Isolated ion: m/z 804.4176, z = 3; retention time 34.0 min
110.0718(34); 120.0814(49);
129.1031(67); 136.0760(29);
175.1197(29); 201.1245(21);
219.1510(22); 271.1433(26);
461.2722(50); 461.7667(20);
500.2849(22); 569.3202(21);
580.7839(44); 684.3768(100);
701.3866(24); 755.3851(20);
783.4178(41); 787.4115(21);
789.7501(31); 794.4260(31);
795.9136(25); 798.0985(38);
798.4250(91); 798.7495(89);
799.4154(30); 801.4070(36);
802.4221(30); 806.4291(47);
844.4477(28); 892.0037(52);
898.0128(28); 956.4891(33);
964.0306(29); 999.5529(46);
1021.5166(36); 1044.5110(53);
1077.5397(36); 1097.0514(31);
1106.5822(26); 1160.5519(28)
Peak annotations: 175.1197: y1 | 461.2722: y8(2+) | 684.3768: y12(2+) | 956.4891: y17(2+) | 1077.5397: y19(2+) | 500.2849: b4 | 801.4070: b7 | 1044.5110: b9 | 798.4250: p-H2O(3+) | 798.7495: p-NH3(3+) | 120.0814: F immonium
Candidates, best first:
1. TRLESVDQDALFDRTFAALSR (very likely)
Modified residues: none
Molecular formula: C104H167N31O35
Share of listed intensity explained: 39%
Cleavages seen: 6 of 20
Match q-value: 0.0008
Source protein: Six-hairpin glycosidase (DEACI_2447, A0A8S0W3K3)
Location: 136-156
Taxon: Acididesulfobacillus acetoxydans

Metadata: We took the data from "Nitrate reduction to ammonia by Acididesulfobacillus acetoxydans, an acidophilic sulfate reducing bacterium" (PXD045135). Sample organism: Acididesulfobacillus acetoxydans. Recorded for this sample: strain: DSM 29876; material: cells; medium: anoxic basal medium with glycerol and yeast extract; time: mid-exponential phase; treatment: nitrate as electron acceptor (20 mM nitrate). Proteins were proteolysed with trypsin. Fragmentation was carried out by HCD, with Orbitrap Exploris 480 as the instrument.